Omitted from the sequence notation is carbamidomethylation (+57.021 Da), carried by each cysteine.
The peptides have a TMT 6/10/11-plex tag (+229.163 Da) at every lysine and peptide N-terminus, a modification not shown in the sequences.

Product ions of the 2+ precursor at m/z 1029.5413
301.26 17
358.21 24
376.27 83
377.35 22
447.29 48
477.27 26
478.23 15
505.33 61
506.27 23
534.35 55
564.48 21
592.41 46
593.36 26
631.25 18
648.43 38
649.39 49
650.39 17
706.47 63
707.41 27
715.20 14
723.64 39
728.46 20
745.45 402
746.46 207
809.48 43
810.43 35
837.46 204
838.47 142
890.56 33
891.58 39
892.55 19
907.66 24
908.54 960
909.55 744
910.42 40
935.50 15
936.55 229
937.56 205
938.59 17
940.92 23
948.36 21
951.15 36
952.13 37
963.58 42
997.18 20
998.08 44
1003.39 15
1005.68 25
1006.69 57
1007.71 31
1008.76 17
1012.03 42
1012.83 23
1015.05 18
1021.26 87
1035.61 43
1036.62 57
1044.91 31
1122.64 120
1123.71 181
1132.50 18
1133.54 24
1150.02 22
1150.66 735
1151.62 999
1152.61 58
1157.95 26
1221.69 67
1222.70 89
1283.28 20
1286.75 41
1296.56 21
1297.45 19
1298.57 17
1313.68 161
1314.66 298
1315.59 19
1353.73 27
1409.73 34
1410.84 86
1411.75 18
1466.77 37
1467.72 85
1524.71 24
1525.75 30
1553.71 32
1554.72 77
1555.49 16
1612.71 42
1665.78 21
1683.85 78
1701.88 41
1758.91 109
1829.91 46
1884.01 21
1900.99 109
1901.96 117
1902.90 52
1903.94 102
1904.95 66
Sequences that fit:
  AGFSGGMVVDYPNSAK (0.99)
Formula: C86[13C]8H146N20[15N]2O27S; Calculated mass: 2057.0658 Da; Mass error: +1.1 ppm; Bond coverage: 14 of 15; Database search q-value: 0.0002; Protein's organism: Homo sapiens; Measured neutral mass: 2057.068 Da
Assignments: y1 376.27; y2 447.29; y3 534.35; y4 648.43; y5 745.45; y6 908.54; y8 1122.64; y9 1221.69; y11 1409.73; y12 1466.77; b1 301.26; b3 505.33; b4 592.41; b5 649.39; b6 706.47; b7 837.46; b8 936.55; b9 1035.61; b10 1150.66; b11 1313.68; b12 1410.84; b13 1524.71; y5-NH3 728.46; y6-H2O 890.56; y6-NH3 891.58; y14-NH3 1683.85; b15-NH3 1665.78; a3 477.27; a4 564.48; a7 809.48; y1 iso1 377.35; b3 iso1 506.27; b5 iso1 650.39; b6 iso1 707.41; y5 iso1 746.46; b7 iso1 838.47; y6-NH3 iso1 892.55; b12 iso1 1411.75

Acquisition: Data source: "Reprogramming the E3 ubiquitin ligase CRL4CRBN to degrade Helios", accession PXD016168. Sample species: Homo sapiens. Sample details: run type: fraction series; strain: Jurkat; material: cells; health: T-cell acute lymphoblastic leukemia cell line; time: 4 hours; tmt channels: vehicle (DMSO) x3, ALV1 1 µM, ALV2 1 µM; fraction: 9. The proteins were cleaved with trypsin. These are CID spectra acquired on Orbitrap Fusion Lumos. Fragment tolerance: 0.5 m/z.